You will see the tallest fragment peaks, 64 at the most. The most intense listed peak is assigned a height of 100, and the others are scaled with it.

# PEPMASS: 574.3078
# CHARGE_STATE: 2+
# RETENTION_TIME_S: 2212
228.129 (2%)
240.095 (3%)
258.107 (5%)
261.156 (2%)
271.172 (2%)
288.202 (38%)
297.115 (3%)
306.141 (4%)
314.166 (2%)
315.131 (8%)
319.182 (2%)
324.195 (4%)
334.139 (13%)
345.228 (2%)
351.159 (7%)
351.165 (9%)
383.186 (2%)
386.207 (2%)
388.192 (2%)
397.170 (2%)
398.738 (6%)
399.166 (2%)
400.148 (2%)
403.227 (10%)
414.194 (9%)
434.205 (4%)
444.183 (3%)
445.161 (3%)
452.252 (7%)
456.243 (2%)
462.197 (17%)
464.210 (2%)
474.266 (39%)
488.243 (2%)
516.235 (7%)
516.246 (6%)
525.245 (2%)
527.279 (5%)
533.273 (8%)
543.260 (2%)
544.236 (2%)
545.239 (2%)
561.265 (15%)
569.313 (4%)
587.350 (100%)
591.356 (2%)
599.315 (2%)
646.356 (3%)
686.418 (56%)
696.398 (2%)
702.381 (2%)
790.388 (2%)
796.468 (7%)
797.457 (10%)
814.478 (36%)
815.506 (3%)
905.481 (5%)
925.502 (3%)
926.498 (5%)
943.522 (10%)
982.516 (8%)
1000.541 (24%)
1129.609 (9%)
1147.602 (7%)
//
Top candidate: FGEQVIADLR (firm)
Modifications: none; Chemical formula: C51H82N14O16; From protein: Arginine N-succinyltransferase, beta chain (CCNA_00617, A0A0H3C7E0); Residues: 167-176; Termini: one end was not made by the enzyme
Matched peaks:
mz,ion
288.202,y2
403.227,y3
474.266,y4
587.350,y5
686.418,y6
814.478,y7
943.522,y8
1000.541,y9
334.139,b3
462.197,b4
561.265,b5
271.172,y2-NH3
796.468,y7-H2O
797.457,y7-NH3
398.738,y7-H2O++
925.502,y8-H2O
926.498,y8-NH3
444.183,b4-H2O
543.260,b5-H2O
544.236,b5-NH3
306.141,a3
434.205,a4
533.273,a5
1147.602,precursor
240.095,EQ-H2O internal
258.107,EQ internal
315.131,GEQ internal
414.194,GEQV internal

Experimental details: Organism of origin: Caulobacter vibrioides NA1000. The sample: strain: NA1000; material: whole cells. enzyme=trypsin. Note that the instrument was timsTOF Pro.